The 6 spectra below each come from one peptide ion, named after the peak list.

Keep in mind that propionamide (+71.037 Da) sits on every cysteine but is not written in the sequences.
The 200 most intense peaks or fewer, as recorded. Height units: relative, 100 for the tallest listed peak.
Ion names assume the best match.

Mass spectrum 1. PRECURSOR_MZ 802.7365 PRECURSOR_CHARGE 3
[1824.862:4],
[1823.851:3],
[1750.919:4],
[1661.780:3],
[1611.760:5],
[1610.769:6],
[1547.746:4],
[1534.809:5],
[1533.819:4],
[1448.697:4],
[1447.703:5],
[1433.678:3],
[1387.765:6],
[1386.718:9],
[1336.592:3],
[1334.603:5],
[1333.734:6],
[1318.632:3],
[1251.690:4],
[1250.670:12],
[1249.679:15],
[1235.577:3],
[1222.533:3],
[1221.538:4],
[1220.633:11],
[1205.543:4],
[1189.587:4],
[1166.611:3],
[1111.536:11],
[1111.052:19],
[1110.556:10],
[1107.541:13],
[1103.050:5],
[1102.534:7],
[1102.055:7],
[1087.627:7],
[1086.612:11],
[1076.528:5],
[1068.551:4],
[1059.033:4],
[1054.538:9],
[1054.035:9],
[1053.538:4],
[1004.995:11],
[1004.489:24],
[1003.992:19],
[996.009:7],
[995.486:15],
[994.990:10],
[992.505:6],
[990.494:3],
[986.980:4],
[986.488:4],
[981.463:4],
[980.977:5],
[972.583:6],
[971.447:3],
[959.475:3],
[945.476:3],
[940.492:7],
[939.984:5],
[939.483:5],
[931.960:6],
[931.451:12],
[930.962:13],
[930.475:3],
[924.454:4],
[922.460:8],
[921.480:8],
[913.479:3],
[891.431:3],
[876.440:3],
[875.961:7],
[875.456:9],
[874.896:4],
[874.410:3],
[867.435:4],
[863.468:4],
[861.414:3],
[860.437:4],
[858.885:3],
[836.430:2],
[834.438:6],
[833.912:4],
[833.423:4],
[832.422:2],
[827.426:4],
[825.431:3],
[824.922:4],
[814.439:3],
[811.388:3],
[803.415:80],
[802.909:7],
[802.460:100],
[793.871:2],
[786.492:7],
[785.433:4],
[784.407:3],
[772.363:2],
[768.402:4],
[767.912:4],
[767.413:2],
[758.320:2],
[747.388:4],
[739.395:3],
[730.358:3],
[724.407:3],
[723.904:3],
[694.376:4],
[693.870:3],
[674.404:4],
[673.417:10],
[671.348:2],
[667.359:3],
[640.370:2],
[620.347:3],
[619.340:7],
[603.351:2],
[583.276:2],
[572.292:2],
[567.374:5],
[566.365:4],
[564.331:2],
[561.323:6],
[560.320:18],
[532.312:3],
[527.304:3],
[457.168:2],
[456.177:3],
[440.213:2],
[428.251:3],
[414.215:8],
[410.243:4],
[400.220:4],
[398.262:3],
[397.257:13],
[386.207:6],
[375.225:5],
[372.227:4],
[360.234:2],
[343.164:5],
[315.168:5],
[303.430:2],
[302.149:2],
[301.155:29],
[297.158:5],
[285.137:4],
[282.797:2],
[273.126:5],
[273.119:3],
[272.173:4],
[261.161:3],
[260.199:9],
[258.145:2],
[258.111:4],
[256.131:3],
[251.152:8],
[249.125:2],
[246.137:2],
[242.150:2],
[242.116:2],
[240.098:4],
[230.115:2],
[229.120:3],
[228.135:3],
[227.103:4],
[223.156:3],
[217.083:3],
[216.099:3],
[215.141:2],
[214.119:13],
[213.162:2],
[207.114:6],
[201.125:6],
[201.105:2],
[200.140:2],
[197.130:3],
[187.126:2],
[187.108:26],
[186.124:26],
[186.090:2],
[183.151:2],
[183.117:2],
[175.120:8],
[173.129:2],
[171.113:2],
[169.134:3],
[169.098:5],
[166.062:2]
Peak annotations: {"260.20": "y2 +LK", "397.26": "y3 +H", "560.32": "y4 +Y", "673.42": "y5 +I", "786.49": "y6 +L", "972.58": "y7 +W", "1086.61": "y8 +N", "1249.68": "y9 +Y", "1386.72": "y10 +H", "693.87": "y10++", "1533.82": "y11 +F", "767.41": "y11++", "824.92": "y12++ +D", "875.46": "y13++ +T", "939.48": "y14++ +Q", "1003.99": "y15++ +E", "1053.54": "y16++ +V", "1110.56": "y17++ +N", "187.11": "b2 +SV", "301.16": "b3 +N", "400.22": "b4 +V", "930.48": "y14-H2O++", "930.96": "y14-NH3++", "994.99": "y15-H2O++", "995.49": "y15-NH3++", "1102.06": "y17-NH3++", "169.10": "b2-H2O", "858.89": "b14-NH3++", "372.23": "a4", "343.16": "int NVE", "414.22": "int NWL", "527.30": "int NWLI", "398.26": "y3 M+1", "561.32": "y4 M+1", "694.38": "y10++ M+1", "875.96": "y13++ M+1", "939.98": "y14++ M+1", "940.49": "y14++ M+2", "1004.49": "y15++ M+1", "1005.00": "y15++ M+2", "1054.04": "y16++ M+1", "1054.54": "y16++ M+2", "1111.05": "y17++ M+1"}
Potential peptides:
1. SVNVEQTDFHYNWLIYHLK (very high, 99%)
Formula: C113H160N28O31
Theoretical neutral mass: 2405.1804 Da
Residues whose order the peaks leave open: S1-V2, L18-K19

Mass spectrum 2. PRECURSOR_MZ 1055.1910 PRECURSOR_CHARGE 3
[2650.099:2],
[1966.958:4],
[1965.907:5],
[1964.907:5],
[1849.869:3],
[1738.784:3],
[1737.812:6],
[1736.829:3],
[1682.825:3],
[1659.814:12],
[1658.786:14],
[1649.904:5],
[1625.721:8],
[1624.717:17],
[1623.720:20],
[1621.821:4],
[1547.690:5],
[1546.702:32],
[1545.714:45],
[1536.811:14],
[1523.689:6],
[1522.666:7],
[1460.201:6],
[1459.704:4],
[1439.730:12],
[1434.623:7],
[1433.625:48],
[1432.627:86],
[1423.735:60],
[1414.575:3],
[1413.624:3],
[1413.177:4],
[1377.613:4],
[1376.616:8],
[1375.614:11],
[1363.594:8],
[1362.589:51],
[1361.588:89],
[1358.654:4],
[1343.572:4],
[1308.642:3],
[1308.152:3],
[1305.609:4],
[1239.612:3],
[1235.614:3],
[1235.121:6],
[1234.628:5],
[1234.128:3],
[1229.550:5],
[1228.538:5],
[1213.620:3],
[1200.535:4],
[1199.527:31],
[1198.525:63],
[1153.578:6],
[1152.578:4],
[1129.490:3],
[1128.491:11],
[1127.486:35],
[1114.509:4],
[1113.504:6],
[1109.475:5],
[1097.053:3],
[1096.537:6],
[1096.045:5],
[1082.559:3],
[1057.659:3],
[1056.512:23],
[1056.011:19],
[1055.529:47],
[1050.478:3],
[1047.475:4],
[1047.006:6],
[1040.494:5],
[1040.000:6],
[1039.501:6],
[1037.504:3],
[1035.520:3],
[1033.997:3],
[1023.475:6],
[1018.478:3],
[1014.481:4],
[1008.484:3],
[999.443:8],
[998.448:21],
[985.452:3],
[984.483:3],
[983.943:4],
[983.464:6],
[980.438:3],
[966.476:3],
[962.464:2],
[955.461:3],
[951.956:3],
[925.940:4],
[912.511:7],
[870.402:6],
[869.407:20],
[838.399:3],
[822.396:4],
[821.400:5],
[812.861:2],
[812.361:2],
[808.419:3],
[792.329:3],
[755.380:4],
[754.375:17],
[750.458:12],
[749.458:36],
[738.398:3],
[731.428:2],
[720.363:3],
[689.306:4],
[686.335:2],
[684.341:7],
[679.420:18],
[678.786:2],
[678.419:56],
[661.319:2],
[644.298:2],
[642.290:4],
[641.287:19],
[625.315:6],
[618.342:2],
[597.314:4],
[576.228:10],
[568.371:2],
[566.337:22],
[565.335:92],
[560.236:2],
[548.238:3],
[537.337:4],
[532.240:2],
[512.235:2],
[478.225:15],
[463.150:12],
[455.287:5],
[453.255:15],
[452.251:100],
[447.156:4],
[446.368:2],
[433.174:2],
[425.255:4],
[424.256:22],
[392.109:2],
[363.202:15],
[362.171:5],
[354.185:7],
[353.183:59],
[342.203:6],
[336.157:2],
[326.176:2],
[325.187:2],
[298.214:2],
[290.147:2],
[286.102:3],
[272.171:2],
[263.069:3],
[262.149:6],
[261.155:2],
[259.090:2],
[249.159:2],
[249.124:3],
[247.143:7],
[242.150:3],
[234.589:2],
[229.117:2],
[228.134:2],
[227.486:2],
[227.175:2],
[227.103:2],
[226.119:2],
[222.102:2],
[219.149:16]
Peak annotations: {"290.15": "y2 +DR", "597.31": "y5 +GHI", "684.34": "y6 +S", "821.40": "y7 +H", "984.48": "y8 +Y", "1113.50": "y9 +E", "1228.54": "y10 +D", "1375.61": "y11 +F", "1522.67": "y12 +F", "1623.72": "y13 +T", "812.36": "y13++", "1736.83": "y14 +I", "1849.87": "y15 +L", "1964.91": "y16 +D", "1039.50": "y17++ +L", "1096.05": "y18++ +L", "1152.58": "y19++ +L", "1234.13": "y20++ +Y", "247.14": "b2 +FV", "362.17": "b3 +D", "532.24": "b5-H2O", "955.46": "b8-H2O", "219.15": "a2", "812.86": "y13++ M+1", "822.40": "y7 M+1", "1040.00": "y17++ M+1", "1040.49": "y17++ M+2", "1114.51": "y9 M+1", "1229.55": "y10 M+1", "1234.63": "y20++ M+1", "1235.12": "y20++ M+2", "1235.61": "y20++ M+3", "1376.62": "y11 M+1", "1377.61": "y11 M+2", "1624.72": "y13 M+1", "1625.72": "y13 M+2", "1965.91": "y16 M+1"}
Potential peptides:
1. FVDSTFYLLLDLITFFDEYHSGHIDR (high, 90%)
Formula: C150H211N33O43
Theoretical neutral mass: 3162.5339 Da
Residues whose order the peaks leave open: F1-V2, S4-F6, G22-I24, D25-R26

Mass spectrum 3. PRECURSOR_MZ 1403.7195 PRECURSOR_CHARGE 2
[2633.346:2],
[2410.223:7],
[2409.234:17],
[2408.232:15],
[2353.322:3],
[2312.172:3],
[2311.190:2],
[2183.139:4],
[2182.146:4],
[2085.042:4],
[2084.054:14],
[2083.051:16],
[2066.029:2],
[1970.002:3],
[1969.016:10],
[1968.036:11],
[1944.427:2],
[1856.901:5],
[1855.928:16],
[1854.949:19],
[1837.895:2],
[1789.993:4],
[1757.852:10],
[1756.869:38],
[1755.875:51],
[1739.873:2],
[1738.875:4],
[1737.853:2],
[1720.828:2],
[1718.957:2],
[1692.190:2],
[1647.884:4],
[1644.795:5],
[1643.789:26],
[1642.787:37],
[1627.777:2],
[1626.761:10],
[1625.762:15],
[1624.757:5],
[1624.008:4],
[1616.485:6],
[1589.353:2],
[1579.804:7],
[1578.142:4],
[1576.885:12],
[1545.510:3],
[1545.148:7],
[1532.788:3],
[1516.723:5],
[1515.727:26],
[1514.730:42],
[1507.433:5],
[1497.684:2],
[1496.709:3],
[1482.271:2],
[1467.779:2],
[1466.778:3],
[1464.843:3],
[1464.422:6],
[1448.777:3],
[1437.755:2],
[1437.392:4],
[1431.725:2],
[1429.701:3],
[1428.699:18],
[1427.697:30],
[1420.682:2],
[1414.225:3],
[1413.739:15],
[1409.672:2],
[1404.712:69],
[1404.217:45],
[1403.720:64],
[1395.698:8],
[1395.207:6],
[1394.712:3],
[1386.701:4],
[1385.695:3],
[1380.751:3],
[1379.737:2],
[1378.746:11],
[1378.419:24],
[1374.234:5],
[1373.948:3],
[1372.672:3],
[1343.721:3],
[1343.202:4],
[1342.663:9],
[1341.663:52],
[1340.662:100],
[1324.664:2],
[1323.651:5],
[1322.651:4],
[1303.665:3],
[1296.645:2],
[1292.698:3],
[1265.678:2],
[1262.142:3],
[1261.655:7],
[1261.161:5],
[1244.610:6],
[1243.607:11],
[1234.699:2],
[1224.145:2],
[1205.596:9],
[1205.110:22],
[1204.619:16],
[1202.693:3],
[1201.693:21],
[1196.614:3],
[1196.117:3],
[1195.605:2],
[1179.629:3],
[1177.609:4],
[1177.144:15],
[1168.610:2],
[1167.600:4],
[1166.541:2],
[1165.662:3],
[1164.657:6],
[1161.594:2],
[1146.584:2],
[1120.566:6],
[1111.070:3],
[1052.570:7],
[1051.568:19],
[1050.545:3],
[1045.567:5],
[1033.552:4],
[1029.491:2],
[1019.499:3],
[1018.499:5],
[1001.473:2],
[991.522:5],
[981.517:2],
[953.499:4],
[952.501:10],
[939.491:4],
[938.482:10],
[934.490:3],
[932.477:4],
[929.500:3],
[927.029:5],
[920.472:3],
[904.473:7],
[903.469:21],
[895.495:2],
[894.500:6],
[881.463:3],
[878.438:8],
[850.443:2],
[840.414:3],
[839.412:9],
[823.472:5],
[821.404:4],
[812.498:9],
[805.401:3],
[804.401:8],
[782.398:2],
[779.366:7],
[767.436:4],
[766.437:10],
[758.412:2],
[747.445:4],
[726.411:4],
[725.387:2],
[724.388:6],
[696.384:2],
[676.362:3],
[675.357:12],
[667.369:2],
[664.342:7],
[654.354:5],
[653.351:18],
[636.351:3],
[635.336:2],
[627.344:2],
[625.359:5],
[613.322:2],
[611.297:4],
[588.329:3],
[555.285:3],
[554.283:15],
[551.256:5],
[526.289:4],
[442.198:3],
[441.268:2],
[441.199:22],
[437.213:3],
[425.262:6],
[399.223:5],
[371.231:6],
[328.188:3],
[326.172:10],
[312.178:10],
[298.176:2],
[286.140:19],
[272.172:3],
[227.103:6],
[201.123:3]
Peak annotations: {"312.18": "y2 +HR", "425.26": "y3 +I", "588.33": "y4 +Y", "675.36": "y5 +S", "804.40": "y6 +E", "903.47": "y7 +V", "1018.50": "y8 +D", "1243.61": "y10 +PQ", "1340.66": "y11 +P", "1427.70": "y12 +S", "1514.73": "y13 +S", "1642.79": "y14 +Q", "1755.88": "y15 +I", "878.44": "y15++", "1854.95": "y16 +V", "1968.04": "y17 +L", "2083.05": "y18 +D", "2182.15": "y19 +V", "2311.19": "y20 +E", "2408.23": "y21 +P", "1204.62": "y21++", "1261.16": "y22++ +I", "286.14": "b3 +GLD", "399.22": "b4 +I", "724.39": "b7 +PEV", "839.41": "b8 +D", "952.50": "b9 +L", "1051.57": "b10 +V", "1164.66": "b11 +I", "1292.70": "b12 +Q", "1466.78": "b14 +SS", "1001.47": "y8-NH3", "1322.65": "y11-H2O", "1323.65": "y11-NH3", "1409.67": "y12-H2O", "1496.71": "y13-H2O", "1497.68": "y13-NH3", "1624.76": "y14-H2O", "1625.76": "y14-NH3", "1737.85": "y15-H2O", "1837.90": "y16-NH3", "2066.03": "y18-NH3", "1195.61": "y21-H2O++", "821.40": "b8-H2O", "934.49": "b9-H2O", "1033.55": "b10-H2O", "1448.78": "b14-H2O", "371.23": "a4", "1394.71": "precursor-H2O++", "1403.72": "precursor++", "227.10": "int PE", "326.17": "int DIP", "328.19": "int VDL", "441.20": "int PEVD", "554.28": "int PEVDL", "653.35": "int PEVDLV", "442.20": "int PEVD M+1", "555.29": "int PEVDL M+1", "654.35": "int PEVDLV M+1", "676.36": "y5 M+1", "725.39": "b7 M+1", "805.40": "y6 M+1", "840.41": "b8 M+1", "904.47": "y7 M+1", "953.50": "b9 M+1", "1019.50": "y8 M+1", "1052.57": "b10 M+1", "1165.66": "b11 M+1", "1196.12": "y21-H2O++ M+1", "1196.61": "y21-H2O++ M+2", "1205.11": "y21++ M+1", "1244.61": "y10 M+1", "1261.66": "y22++ M+1", "1324.66": "y11-NH3 M+1", "1341.66": "y11 M+1", "1342.66": "y11 M+2", "1395.21": "precursor-H2O++ M+1", "1395.70": "precursor-H2O++ M+2", "1404.22": "precursor++ M+1", "1404.71": "precursor++ M+2", "1428.70": "y12 M+1", "1429.70": "y12 M+2", "1467.78": "b14 M+1", "1515.73": "y13 M+1", "1516.72": "y13 M+2", "1626.76": "y14-NH3 M+1", "1627.78": "y14-NH3 M+2", "1643.79": "y14 M+1", "1644.80": "y14 M+2", "1756.87": "y15 M+1", "2084.05": "y18 M+1", "2085.04": "y18 M+2", "2183.14": "y19 M+1", "2409.23": "y21 M+1", "2410.22": "y21 M+2"}
Potential peptides:
1. GLDIPEVDLVIQSSPPQDVESYIHR (very high, 99%)
Formula: C124H196N32O42
Theoretical neutral mass: 2805.4185 Da
Residues whose order the peaks leave open: G1-D3, P16-Q17, H24-R25

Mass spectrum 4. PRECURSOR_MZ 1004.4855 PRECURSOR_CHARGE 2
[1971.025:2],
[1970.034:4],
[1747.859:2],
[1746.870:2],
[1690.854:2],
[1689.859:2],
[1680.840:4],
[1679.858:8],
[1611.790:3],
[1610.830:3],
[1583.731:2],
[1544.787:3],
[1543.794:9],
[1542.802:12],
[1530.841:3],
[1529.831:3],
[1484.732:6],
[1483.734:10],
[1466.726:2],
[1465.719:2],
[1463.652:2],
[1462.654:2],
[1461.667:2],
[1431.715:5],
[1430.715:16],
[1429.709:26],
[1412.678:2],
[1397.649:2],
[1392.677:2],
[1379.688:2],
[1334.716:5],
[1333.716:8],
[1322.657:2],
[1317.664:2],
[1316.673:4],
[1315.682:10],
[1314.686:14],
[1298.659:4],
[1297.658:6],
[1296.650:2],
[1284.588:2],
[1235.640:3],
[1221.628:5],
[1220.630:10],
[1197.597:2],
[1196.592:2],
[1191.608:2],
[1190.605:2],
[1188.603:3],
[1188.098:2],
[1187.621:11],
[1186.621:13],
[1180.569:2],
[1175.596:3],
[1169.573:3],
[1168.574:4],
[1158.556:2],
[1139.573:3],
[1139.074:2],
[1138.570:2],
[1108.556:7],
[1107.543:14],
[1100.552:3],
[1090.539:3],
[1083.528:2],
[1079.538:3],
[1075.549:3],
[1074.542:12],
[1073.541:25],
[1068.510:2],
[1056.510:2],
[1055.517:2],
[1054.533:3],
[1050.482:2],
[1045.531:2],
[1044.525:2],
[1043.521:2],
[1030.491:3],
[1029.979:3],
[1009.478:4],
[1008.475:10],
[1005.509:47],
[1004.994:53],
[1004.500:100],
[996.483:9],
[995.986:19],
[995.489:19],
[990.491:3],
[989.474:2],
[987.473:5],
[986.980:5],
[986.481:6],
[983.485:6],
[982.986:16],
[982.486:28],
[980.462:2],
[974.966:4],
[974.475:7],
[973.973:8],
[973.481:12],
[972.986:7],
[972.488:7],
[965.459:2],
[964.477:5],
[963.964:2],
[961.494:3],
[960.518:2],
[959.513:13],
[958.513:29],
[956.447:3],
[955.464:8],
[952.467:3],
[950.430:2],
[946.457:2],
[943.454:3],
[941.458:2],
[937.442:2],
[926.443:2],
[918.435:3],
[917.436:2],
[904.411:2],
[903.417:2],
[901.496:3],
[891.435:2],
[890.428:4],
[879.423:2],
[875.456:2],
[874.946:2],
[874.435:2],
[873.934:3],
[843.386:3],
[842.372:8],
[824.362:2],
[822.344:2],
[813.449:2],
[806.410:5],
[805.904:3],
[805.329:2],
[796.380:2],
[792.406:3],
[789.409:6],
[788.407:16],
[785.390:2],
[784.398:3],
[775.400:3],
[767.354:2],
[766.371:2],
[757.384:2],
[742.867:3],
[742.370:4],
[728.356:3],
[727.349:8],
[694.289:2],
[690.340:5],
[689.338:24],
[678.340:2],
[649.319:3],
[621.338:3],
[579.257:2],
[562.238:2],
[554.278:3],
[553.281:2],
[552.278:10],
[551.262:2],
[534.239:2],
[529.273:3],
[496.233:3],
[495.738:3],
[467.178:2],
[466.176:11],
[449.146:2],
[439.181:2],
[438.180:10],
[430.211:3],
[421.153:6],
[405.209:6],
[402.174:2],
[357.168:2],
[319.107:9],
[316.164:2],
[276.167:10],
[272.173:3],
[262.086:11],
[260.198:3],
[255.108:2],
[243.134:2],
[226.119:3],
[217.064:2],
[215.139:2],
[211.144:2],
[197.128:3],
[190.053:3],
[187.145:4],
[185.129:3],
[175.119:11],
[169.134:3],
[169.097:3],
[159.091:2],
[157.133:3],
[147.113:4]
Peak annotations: {"175.12": "y1 +R", "276.17": "y2 +T", "405.21": "y3 +E", "552.28": "y4 +F", "689.34": "y5 +H", "788.41": "y6 +V", "901.50": "y7 +I", "958.51": "y8 +G", "1073.54": "y9 +D", "1186.62": "y10 +I", "1314.69": "y11 +Q", "1429.71": "y12 +D", "1542.80": "y13 +I", "1689.86": "y14 +F", "1746.87": "y15 +G", "262.09": "b2 +M(+15.99)N", "319.11": "b3 +G", "466.18": "b4 +F", "579.26": "b5 +I", "694.29": "b6 +D", "822.34": "b7 +Q", "917.44": "b16++", "1055.52": "y9-H2O", "1297.66": "y11-NH3", "1412.68": "y12-NH3", "255.11": "b3-CH4SO", "449.15": "b4-NH3", "562.24": "b5-NH3", "438.18": "a4", "551.26": "a5", "972.49": "precursor-CH4SO++", "995.49": "precursor-H2O++", "439.18": "a4 M+1", "467.18": "b4 M+1", "553.28": "y4 M+1", "690.34": "y5 M+1", "789.41": "y6 M+1", "959.51": "y8 M+1", "960.52": "y8 M+2", "972.99": "precursor-CH4SO++ M+1", "973.48": "precursor-CH4SO++ M+2", "995.99": "precursor-H2O++ M+1", "996.48": "precursor-H2O++ M+2", "1074.54": "y9 M+1", "1075.55": "y9 M+2", "1187.62": "y10 M+1", "1298.66": "y11-NH3 M+1", "1315.68": "y11 M+1", "1430.72": "y12 M+1", "1431.72": "y12 M+2", "1543.79": "y13 M+1", "1544.79": "y13 M+2", "1690.85": "y14 M+1", "1747.86": "y15 M+1"}
Potential peptides:
1. M(+15.99)NGFIDQIDGIVHFETR (very high, 99%)
Formula: C88H134N24O28S
Theoretical neutral mass: 2006.9520 Da
Residues whose order the peaks leave open: M1-N2

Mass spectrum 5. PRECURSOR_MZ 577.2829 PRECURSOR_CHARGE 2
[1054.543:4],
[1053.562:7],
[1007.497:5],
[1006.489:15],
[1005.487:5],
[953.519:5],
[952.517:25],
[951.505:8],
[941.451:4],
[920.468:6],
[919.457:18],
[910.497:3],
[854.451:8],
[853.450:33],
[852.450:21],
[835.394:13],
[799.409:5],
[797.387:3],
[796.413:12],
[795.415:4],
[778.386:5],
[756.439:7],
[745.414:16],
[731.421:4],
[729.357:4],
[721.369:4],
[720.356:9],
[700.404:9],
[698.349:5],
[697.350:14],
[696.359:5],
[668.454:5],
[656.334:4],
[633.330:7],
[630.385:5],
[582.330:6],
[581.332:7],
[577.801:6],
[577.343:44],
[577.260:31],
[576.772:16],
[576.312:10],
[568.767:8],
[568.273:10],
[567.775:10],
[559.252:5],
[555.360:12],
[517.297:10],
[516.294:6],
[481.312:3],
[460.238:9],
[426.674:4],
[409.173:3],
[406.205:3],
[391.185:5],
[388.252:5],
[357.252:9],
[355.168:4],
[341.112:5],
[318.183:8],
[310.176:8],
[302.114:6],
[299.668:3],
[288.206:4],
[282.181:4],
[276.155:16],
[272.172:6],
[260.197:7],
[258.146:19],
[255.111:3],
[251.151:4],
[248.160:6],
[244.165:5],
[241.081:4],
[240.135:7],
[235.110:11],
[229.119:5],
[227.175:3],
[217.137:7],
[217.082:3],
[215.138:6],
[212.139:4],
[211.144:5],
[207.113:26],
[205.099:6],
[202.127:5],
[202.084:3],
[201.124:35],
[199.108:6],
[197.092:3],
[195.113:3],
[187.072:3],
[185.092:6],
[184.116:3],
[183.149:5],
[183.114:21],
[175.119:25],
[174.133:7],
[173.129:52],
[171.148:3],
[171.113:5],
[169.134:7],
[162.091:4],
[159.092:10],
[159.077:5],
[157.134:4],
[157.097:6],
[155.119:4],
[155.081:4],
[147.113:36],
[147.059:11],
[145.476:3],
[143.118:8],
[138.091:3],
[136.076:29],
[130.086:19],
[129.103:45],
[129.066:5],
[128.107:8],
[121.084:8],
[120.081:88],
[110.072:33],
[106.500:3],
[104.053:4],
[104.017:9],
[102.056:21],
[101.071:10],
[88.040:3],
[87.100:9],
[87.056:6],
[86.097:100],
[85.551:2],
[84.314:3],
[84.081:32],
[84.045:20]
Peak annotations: {"147.11": "y1 +K", "260.20": "y2 +L", "388.25": "y3 +Q", "517.30": "y4 +E", "630.39": "y5 +I", "745.41": "y6 +D", "919.46": "y7 +C", "460.24": "y7++", "1006.49": "y8 +S", "235.11": "b2 +FS", "129.10": "y1-H2O", "130.09": "y1-NH3", "207.11": "a2", "568.77": "precursor-NH3++", "84.05": "E-H2O immonium", "84.08": "K-NH3 immonium", "86.10": "L/I immonium", "88.04": "D immonium", "101.07": "Q immonium", "102.06": "E immonium", "120.08": "F immonium", "87.10": "L/I immonium M+1", "121.08": "F immonium M+1", "920.47": "y7 M+1", "1007.50": "y8 M+1"}
Potential peptides:
1. FSCDIEQLK (very high, 99%)
Formula: C50H80N12O17S
Theoretical neutral mass: 1152.5485 Da
Residues whose order the peaks leave open: none

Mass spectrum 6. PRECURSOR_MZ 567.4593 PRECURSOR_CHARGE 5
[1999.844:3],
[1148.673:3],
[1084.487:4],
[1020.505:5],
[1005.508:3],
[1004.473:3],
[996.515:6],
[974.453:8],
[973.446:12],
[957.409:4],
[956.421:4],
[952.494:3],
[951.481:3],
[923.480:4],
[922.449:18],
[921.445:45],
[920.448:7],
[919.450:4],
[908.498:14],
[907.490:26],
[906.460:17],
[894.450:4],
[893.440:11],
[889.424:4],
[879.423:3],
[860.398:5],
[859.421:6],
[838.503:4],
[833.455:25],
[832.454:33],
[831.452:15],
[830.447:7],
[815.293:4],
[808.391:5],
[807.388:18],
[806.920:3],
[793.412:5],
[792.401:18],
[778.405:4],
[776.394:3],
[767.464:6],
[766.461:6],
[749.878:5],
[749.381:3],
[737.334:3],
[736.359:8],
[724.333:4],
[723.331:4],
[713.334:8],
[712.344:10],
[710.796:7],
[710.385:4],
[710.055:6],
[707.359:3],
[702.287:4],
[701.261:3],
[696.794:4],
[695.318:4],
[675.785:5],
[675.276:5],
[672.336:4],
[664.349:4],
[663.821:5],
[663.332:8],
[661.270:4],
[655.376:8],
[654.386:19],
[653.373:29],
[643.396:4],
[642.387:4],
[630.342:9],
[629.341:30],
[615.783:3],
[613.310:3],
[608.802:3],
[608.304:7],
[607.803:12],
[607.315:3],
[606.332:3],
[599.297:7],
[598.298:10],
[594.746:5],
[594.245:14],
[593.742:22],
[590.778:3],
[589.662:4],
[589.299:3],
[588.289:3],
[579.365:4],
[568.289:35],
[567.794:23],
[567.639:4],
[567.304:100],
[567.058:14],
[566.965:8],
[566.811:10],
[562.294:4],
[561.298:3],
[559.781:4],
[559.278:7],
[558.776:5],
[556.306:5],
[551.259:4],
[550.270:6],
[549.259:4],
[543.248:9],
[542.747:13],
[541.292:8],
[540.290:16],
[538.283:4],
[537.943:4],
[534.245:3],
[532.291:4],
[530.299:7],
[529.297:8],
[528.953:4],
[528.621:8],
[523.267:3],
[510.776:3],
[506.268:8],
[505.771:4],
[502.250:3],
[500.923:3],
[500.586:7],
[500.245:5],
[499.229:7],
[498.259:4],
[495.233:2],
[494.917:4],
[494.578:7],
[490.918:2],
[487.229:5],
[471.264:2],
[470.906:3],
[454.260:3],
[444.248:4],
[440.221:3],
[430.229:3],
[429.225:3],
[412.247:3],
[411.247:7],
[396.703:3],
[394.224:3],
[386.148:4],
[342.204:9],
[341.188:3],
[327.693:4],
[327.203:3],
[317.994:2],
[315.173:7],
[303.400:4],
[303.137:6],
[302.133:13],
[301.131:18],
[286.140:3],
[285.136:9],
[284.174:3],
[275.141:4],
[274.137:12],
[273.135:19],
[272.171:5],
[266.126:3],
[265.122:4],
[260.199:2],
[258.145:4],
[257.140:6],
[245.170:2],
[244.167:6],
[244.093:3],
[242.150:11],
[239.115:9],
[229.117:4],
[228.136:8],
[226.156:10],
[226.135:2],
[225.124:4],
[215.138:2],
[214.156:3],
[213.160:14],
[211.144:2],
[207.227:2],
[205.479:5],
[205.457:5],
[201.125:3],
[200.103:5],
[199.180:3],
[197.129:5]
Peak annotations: {"284.17": "y2 +HK", "598.30": "y5 +GEQ", "200.10": "y5+++", "712.34": "y6 +N", "859.42": "y7 +F", "973.45": "y8 +N", "487.23": "y8++", "551.26": "y9++ +Q", "607.80": "y10++ +L", "707.36": "y12++ +AQ", "239.12": "b2 +TH", "386.15": "b3 +M(+15.99)", "701.26": "b6 +ADE", "815.29": "b7 +N", "593.74": "b10++ +KNE", "675.28": "b11++ +Y", "710.80": "b12++ +A", "394.22": "y3-H2O", "523.27": "y4-H2O", "695.32": "y6-NH3", "956.42": "y8-NH3", "1084.49": "y9-NH3", "542.75": "y9-NH3++", "702.29": "b12-NH3++", "543.25": "y9-NH3++ M+1", "594.25": "b10++ M+1", "594.75": "b10++ M+2", "599.30": "y5 M+1", "608.30": "y10++ M+1", "608.80": "y10++ M+2", "974.45": "y8 M+1"}
Potential peptides:
1. THM(+15.99)ADENKNEYAAQLQNFNGEQHK (very high, 99%)
Formula: C118H177N37O43S
Theoretical neutral mass: 2832.2522 Da
Residues whose order the peaks leave open: T1-H2, A4-E6, K8-E10, A13-Q14, G20-Q22, H23-K24

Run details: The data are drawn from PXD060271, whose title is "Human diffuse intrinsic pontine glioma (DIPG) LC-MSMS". The sample material stems from Homo sapiens. The enzyme used for digestion was trypsin. Acquisition details: instrument Q Exactive HF, fragmentation HCD.